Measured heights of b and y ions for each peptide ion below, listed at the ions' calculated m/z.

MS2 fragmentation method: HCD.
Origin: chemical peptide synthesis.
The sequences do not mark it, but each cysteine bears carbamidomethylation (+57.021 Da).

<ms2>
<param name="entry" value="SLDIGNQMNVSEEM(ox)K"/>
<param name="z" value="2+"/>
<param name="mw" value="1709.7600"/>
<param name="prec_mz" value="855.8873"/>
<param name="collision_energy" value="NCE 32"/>
<moz>147.113 201.123 294.148 316.150 423.191 429.234 486.256 552.233 600.299 639.265 698.316 728.357 738.334 852.377 983.417 1072.509 1111.476 1282.540 1395.624 1510.651</moz>
<h>7 63 19 100 10 3 2 11 4 43 2 4 15 21 23 1 9 31 2 2</h>
<label>"y1" "b2" "y2" "b3" "y3" "b4" "b5" "y4" "b6" "y5" "y12^2" "b7" "y6" "y7" "y8" "b10" "y9" "y11" "y12" "y13"</label>
</ms2>

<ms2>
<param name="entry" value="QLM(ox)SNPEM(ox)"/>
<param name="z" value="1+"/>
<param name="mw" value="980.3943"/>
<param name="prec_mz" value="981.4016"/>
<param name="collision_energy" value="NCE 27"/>
<moz>166.053 295.096 687.313 816.356</moz>
<h>100 55 97 88</h>
<label>"y1" "y2" "b6" "b7"</label>
</ms2>

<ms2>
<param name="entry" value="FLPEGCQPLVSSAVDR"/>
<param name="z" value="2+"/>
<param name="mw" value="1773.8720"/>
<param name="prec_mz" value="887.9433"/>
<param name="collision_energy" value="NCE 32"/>
<moz>175.119 261.160 290.146 389.214 460.251 472.264 536.293 547.283 616.309 634.315 704.307 733.384 757.867 846.468 943.521 1071.579 1231.610 1288.631 1417.674 1514.727</moz>
<h>18 7 4 3 3 1 1 7 1 34 1 14 45 6 100 13 7 23 6 13</h>
<label>"y1" "b2" "y2" "y3" "y4" "y9^2" "y10^2" "y5" "y11^2" "y6" "b6" "y7" "y14^2" "y8" "y9" "y10" "y11" "y12" "y13" "y14"</label>
</ms2>

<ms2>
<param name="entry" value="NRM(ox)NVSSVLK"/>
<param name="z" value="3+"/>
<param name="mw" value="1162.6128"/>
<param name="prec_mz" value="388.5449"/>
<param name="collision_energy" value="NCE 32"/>
<moz>147.113 209.597 260.197 266.618 271.151 316.153 359.265 418.187 446.297 525.292 532.230 533.329 631.298 632.398</moz>
<h>82 19 71 6 25 2 12 36 31 2 100 90 5 3</h>
<label>"y1" "b3^2" "y2" "b4^2" "b2" "b5^2" "y3" "b3" "y4" "y9^2" "b4" "y5" "b5" "y6"</label>
</ms2>

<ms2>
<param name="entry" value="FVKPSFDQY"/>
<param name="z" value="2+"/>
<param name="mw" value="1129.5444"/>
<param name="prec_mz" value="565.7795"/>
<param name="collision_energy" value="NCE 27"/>
<moz>182.081 247.144 310.140 353.700 375.239 411.213 425.167 475.243 559.324 706.392 756.320 821.419 884.415 949.478 983.483</moz>
<h>97 60 14 3 8 26 4 18 6 25 48 68 100 64 12</h>
<label>"y1" "b2" "y2" "b6^2" "b3" "b7^2" "y3" "b8^2" "b5" "b6" "y6" "b7" "y7" "b8" "y8"</label>
</ms2>

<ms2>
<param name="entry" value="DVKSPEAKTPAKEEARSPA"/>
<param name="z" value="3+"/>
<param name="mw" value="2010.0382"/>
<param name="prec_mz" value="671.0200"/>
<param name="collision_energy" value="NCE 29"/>
<moz>187.108 215.103 274.140 343.198 428.232 430.230 444.233 478.756 479.751 501.278 527.282 528.278 562.801 578.801 630.321 642.849 656.325 678.367 691.370 727.362 742.889 755.891 759.363 791.410 791.415 834.931 855.457 869.460 887.458 898.979 912.976 956.505 958.495 1055.548 1156.596</moz>
<h>26 5 2 11 1 30 5 4 1 7 6 34 2 11 8 4 6 12 3 2 5 3 14 100 100 88 5 1 5 21 1 3 2 19 4</h>
<label>"y2" "b2" "y3" "b3" "b8^2" "b4" "y8^2" "b9^2" "y9^2" "y5" "b5" "y10^2" "b11^2" "y11^2" "y6" "y12^2" "b6" "y13^2" "b13^2" "b7" "y14^2" "b14^2" "y7" "b15^2" "y15^2" "y16^2" "b8" "b16^2" "y8" "y17^2" "b17^2" "b9" "y9" "y10" "y11"</label>
</ms2>

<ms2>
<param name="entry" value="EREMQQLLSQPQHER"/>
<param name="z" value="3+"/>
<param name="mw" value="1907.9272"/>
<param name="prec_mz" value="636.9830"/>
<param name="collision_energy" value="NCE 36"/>
<moz>175.119 221.114 286.151 304.162 333.670 337.650 401.679 415.194 441.215 441.220 458.221 497.757 546.234 569.279 666.332 674.293 794.390 802.351 881.422 915.435 994.506 1028.519 1107.591 1115.551 1243.610</moz>
<h>15 1 2 6 17 12 17 5 15 15 8 2 12 9 100 32 13 64 67 42 30 7 5 3 2</h>
<label>"y1" "y3^2" "b2" "y2" "y5^2" "b5^2" "b6^2" "b3" "y7^2" "y3" "b7^2" "y8^2" "b4" "y4" "y5" "b5" "y6" "b6" "y7" "b7" "y8" "b8" "y9" "b9" "b10"</label>
</ms2>

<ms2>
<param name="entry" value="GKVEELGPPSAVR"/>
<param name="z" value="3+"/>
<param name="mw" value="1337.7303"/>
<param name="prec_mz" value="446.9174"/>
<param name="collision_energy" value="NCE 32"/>
<moz>175.119 186.124 265.158 272.142 274.187 285.192 313.685 328.684 345.224 414.235 432.257 529.309 543.277 626.362 656.361 683.383 713.383 796.468 810.436</moz>
<h>7 4 7 1 1 2 22 1 3 3 13 100 9 12 2 8 17 1 1</h>
<label>"y1" "b2" "y5^2" "b5^2" "y2" "b3" "y6^2" "b6^2" "y3" "b4" "y4" "y5" "b5" "y6" "b6" "y7" "b7" "y8" "b8"</label>
</ms2>

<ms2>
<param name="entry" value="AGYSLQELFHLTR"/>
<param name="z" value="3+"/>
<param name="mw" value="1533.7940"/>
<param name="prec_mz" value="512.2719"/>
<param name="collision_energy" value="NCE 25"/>
<moz>129.066 175.119 263.658 276.167 292.129 337.193 379.161 389.251 393.735 458.256 492.245 522.285 526.310 578.827 622.343 673.378 703.875 732.386 749.346 786.462 915.505 1043.563 1243.679</moz>
<h>10 2 2 4 7 1 5 4 3 6 2 21 10 39 100 11 30 38 1 6 8 5 1</h>
<label>"b2" "y1" "y4^2" "y2" "b3" "y5^2" "b4" "y3" "y6^2" "y7^2" "b5" "y8^2" "y4" "y9^2" "y10^2" "y5" "y11^2" "y12^2" "b7" "y6" "y7" "y8" "y10"</label>
</ms2>

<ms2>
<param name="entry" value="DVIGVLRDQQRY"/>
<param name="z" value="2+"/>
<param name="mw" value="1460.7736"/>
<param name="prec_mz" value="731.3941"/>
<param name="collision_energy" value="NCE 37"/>
<moz>182.081 215.103 328.187 338.182 385.208 433.217 466.241 484.277 489.759 539.294 567.804 594.299 597.361 624.346 640.857 673.881 709.326 753.462 865.427 868.489 978.512 996.547 1124.606 1134.601 1247.686</moz>
<h>6 100 18 11 54 2 8 12 4 3 8 85 2 12 16 80 26 19 1 44 1 6 7 3 1</h>
<label>"y1" "b2" "b3" "y2" "b4" "y6^2" "y3" "b5" "y7^2" "y8^2" "y9^2" "y4" "b6" "y10^2" "b11^2" "y11^2" "y5" "b7" "y6" "b8" "y7" "b9" "b10" "y9" "y10"</label>
</ms2>

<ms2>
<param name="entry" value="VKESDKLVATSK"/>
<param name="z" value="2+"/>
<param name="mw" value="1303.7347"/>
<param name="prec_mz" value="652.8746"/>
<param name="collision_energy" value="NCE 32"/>
<moz>147.113 228.171 234.145 335.193 357.213 406.230 505.298 539.293 559.272 603.340 618.382 746.477 800.451 861.504 899.520 948.536 970.557 1071.604 1077.579 1158.636</moz>
<h>30 41 36 25 23 37 13 36 13 94 18 25 10 8 15 55 11 12 100 8</h>
<label>"y1" "b2" "y2" "y3" "b3" "y4" "y5" "y10^2" "b5" "y11^2" "y6" "y7" "b7" "y8" "b8" "y9" "b9" "b10" "y10" "b11"</label>
</ms2>

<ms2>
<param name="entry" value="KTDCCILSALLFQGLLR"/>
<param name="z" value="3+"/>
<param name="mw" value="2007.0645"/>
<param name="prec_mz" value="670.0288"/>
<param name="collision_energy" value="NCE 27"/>
<moz>175.119 288.203 293.687 333.123 367.221 389.665 401.287 423.763 446.207 458.309 480.305 489.723 505.208 525.241 581.783 586.367 638.325 665.238 711.860 733.436 778.322 804.400 846.520 891.406 959.604 978.438 1030.641 1049.475 1117.673 1162.559 1230.757 1275.644 1422.712</moz>
<h>7 8 2 1 7 4 4 5 5 38 2 7 1 15 18 36 6 6 1 100 15 4 56 8 15 7 6 44 11 35 1 12 2</h>
<label>"y1" "y2" "y5^2" "b5^2" "y6^2" "b6^2" "y3" "y7^2" "b7^2" "y4" "y8^2" "b8^2" "b4" "b9^2" "b10^2" "y5" "b11^2" "b5" "b12^2" "y6" "b6" "b14^2" "y7" "b7" "y8" "b8" "y9" "b9" "y10" "b10" "y11" "b11" "b12"</label>
</ms2>

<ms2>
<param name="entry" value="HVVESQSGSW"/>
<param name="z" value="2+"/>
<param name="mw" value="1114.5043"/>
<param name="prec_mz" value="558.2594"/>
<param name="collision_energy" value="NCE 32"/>
<moz>205.097 237.135 292.129 336.203 340.672 349.151 384.188 436.183 456.215 465.246 552.278 680.336 767.368 824.390 911.422</moz>
<h>100 49 47 25 1 3 3 6 3 33 18 26 17 24 38</h>
<label>"y1" "b2" "y2" "b3" "b6^2" "y3" "b7^2" "y4" "b9^2" "b4" "b5" "b6" "b7" "b8" "b9"</label>
</ms2>